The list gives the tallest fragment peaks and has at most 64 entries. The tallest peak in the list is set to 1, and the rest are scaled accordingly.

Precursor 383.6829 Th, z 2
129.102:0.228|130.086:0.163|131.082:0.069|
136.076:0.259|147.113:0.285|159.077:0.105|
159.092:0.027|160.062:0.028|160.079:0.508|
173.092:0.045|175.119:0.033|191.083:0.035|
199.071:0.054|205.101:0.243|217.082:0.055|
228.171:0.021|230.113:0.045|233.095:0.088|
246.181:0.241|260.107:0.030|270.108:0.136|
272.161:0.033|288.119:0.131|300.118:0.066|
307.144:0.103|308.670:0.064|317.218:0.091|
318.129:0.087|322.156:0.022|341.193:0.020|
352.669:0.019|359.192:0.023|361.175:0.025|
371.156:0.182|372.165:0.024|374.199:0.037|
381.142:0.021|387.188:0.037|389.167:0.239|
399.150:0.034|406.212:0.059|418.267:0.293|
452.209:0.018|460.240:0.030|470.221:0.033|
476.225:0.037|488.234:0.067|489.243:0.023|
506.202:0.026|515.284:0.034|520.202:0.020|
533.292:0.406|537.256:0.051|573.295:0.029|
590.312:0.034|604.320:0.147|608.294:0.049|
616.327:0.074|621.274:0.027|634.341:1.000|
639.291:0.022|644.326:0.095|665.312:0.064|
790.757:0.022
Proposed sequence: TGAMVC[Carbamidomethyl]K
P(correct): 99%
PTMs: carbamidomethylation on C6 | Elemental formula: C30H55N9O10S2 | Calculated monoisotopic mass: 765.3513 Da | Precursor mass error: -0.1 ppm | Explained intensity: 18% | Cleavages seen: 6 of 6 | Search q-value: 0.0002 | Protein: Complement component C7 (c7b, A0A8C4NZI5) | Location: 609-615 | Measured neutral mass: 765.351 Da | Residues whose order the peaks leave open: none
Labelled peaks:
147.113  y1
129.102  y1-H2O
130.086  y1-NH3
159.077  b2
307.144  y2
131.082  a2
665.312  y6
406.212  y3
537.256  y4
608.294  y5
230.113  b3

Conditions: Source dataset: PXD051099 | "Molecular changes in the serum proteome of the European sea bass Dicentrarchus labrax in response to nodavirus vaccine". The sample was prepared from Dicentrarchus labrax. The sample: material: blood serum. The peptides result from digestion with trypsin. Data acquired on Orbitrap Exploris 480.